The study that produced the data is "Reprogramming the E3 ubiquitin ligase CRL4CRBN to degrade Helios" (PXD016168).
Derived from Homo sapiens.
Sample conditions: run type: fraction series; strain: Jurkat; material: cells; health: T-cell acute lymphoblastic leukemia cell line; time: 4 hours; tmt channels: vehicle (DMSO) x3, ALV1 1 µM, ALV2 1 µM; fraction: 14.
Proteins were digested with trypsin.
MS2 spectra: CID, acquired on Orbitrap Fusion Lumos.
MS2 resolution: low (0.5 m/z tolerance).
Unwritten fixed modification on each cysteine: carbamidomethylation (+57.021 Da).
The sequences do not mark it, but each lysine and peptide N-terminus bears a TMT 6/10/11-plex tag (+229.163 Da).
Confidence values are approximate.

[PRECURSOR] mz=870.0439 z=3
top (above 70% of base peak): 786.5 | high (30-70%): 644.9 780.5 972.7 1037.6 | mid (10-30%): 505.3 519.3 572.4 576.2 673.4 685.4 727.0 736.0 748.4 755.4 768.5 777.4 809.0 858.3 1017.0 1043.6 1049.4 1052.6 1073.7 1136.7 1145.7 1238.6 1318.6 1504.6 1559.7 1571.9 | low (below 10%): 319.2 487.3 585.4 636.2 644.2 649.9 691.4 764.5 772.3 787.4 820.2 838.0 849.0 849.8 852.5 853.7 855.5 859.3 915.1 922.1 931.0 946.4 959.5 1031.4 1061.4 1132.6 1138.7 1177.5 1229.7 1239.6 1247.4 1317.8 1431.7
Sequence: DNLTLWTS(fo)ENQGDEGDAGEGEN
Confidence: 0.55
Other possibilities: DNLTLWT(fo)SENQGDEGDAGEGEN (prob. 0.30)
Protein match: 14-3-3 protein beta/alpha (YWHAB, P31946)
Taxon: Homo sapiens
Peak identities, assuming the first: 319.2 -> y3 | 487.3 -> y5-H2O | 505.3 -> y5 | 572.4 -> b3 | 576.2 -> y6 | 673.4 -> b4 | 691.4 -> y7 | 748.4 -> y8 | 768.5 -> b5-H2O | 780.5 -> b11^2 | 786.5 -> b5 | 787.4 -> b5 isotope | 809.0 -> b12^2 | 922.1 -> b14-H2O^2 | 931.0 -> b14^2 | 972.7 -> b6 | 1017.0 -> b16^2 | 1031.4 -> y11-H2O | 1043.6 -> b17-H2O^2 | 1049.4 -> y11 | 1052.6 -> b17^2 | 1073.7 -> b7 | 1136.7 -> b19-H2O^2 | 1145.7 -> b19^2 | 1177.5 -> y12 | 1229.7 -> b21-H2O^2 | 1238.6 -> b21^2 | 1317.8 -> b9 | 1431.7 -> b10 | 1559.7 -> b11